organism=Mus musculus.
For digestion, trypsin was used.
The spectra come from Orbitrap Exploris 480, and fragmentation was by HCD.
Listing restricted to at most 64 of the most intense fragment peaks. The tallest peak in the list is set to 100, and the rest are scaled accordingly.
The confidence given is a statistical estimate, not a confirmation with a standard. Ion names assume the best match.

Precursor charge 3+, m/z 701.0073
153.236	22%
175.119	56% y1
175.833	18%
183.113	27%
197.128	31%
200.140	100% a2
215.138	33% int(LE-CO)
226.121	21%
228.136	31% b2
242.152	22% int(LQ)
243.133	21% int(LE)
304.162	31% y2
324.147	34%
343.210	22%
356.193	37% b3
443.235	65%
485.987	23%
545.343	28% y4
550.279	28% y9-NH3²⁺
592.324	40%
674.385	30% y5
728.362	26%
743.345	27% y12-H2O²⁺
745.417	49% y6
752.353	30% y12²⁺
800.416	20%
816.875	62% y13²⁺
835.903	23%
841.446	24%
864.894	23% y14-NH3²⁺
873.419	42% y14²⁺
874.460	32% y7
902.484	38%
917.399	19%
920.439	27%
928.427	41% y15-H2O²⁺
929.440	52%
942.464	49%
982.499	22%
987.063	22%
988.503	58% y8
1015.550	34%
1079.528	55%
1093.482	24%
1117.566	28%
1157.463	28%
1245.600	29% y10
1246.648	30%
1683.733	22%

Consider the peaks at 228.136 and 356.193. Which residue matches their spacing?
The residue mass of glutamine (Q) is 128.059, which matches the gap of 128.057.

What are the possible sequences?
NLQLEEEEQNEAELKER
Probability correct: 0.99